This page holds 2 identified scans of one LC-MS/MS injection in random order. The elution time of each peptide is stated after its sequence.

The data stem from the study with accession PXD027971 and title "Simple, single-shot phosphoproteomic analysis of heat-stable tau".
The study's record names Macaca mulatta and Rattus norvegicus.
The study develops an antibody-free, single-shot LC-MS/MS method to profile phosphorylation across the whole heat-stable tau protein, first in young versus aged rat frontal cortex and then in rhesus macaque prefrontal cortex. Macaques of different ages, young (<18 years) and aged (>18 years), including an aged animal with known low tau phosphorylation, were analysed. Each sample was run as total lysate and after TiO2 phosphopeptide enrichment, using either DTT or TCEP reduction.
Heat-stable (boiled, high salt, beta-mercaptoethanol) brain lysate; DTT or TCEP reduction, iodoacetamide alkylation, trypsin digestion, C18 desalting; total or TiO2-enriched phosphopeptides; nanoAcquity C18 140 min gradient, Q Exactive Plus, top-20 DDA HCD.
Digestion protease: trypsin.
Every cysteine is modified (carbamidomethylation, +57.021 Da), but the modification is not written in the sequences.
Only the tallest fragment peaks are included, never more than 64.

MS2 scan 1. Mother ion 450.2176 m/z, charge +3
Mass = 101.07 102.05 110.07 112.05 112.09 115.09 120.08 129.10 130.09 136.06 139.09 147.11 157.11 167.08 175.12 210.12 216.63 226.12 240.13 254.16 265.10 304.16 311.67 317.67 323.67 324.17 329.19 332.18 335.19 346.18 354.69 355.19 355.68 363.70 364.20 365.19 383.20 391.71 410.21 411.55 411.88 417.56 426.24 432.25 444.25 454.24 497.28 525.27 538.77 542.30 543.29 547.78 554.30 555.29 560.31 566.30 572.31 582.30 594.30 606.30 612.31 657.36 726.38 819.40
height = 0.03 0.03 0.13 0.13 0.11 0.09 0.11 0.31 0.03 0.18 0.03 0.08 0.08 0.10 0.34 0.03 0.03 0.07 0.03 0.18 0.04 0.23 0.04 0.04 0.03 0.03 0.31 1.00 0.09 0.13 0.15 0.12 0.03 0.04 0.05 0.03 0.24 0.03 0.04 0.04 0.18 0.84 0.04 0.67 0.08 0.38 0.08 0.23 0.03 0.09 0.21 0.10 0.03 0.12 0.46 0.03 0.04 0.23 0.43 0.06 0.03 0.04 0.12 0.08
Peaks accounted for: 175.12 y1, 304.16 y2, 432.25 y3, 216.63 y3++, 560.31 y4, 657.36 y5, 329.19 y5++, 254.16 b2, 383.20 b3, 454.24 b4, 525.27 b5, 157.11 y1-H2O, 542.30 y4-H2O, 543.29 y4-NH3, 726.38 y6-H3PO4, 363.70 y6-H3PO4++, 547.78 y10-H3PO4++, 365.19 b3-H2O, 594.30 b6-H3PO4, 346.18 b7-H3PO4++, 819.40 b8-H3PO4, 410.21 b8-H3PO4++, 538.77 b10-H3PO4++, 426.24 a4, 497.28 a5, 417.56 precursor-H3PO4+++, 226.12 PQ internal, 101.07 immonium Q, 102.05 immonium E, 112.09 immonium R-NH3
Top hit: RPEAAS(+79.97)PQKER 99%
RT (min): 28.9

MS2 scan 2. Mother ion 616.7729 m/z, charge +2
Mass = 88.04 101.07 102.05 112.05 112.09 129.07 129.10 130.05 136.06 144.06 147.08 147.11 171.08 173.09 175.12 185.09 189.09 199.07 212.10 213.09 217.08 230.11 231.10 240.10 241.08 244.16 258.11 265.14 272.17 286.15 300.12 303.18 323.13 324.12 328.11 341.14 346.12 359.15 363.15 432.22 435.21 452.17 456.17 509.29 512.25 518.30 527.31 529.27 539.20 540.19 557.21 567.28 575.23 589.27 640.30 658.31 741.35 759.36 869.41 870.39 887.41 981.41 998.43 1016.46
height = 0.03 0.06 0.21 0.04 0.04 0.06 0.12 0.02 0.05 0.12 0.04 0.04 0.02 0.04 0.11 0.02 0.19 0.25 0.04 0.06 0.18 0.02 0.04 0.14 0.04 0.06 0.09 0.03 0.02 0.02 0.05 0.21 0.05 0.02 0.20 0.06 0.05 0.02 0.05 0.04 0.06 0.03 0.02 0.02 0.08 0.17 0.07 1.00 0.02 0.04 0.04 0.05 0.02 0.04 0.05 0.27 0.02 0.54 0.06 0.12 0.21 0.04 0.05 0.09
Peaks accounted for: 175.12 y1, 303.18 y2, 432.22 y3, 529.27 y4, 658.31 y5, 759.36 y6, 887.41 y7, 1016.46 y8, 217.08 b2, 346.12 b3, 575.23 b5, 286.15 y2-NH3, 512.25 y4-NH3, 640.30 y5-H2O, 741.35 y6-H2O, 869.41 y7-H2O, 870.39 y7-NH3, 435.21 y7-H2O++, 199.07 b2-H2O, 328.11 b3-H2O, 456.17 b4-H2O, 557.21 b5-H2O, 88.04 a1, 189.09 a2, 212.10 QT-H2O internal, 213.09 TE-H2O internal, 230.11 QT internal, 231.10 TE internal, 240.10 EQ-H2O internal, 258.11 EQ internal, 341.14 TEQ-H2O internal, 359.15 TEQ internal, 101.07 immonium Q, 102.05 immonium E, 112.09 immonium R-NH3
Top hit: DTEQTEPEQR 99%
RT (min): 25.9